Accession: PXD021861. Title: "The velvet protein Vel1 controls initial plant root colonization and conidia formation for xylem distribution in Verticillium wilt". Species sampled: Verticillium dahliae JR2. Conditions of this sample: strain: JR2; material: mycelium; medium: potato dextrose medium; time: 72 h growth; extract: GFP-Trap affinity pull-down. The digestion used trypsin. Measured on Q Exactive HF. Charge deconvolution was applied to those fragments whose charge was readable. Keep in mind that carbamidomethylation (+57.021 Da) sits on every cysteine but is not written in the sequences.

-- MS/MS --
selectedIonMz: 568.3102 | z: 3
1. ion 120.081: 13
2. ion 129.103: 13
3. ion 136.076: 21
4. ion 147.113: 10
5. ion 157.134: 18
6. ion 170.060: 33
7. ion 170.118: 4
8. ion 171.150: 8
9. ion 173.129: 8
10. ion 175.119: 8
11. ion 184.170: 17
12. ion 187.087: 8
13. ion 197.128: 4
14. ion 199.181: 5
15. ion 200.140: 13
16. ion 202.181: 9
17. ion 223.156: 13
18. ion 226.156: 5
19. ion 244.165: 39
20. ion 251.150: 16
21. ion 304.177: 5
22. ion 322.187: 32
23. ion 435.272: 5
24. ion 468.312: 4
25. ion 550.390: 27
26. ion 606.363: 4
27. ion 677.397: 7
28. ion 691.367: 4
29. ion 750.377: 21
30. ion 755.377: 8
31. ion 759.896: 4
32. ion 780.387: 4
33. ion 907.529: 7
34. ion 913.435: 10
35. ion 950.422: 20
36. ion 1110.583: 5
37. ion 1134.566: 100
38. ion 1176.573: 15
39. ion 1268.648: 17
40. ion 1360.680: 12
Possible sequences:
1. ALHIIELYAEQGVPK, carrying a sodium ion in place of a proton (+21.982 Da) at an undetermined site (fairly confident, 90%)
Protein: Transaldolase (BJF96_g5255, A0A444RSW9); Organism: Verticillium dahliae
Ions assigned: 129.10 y1-H2O; 136.08 Imm-Y; 147.11 y1; 157.13 a2; 226.16 y2-H2O; 244.17 y2; 304.18 b3-H2O; 322.19 b3; 435.27 b4; 677.40 b6; 691.37 y12++; 750.38 y7; 759.90 y13++; 913.44 y8; 1268.65 y11; 1360.68 b12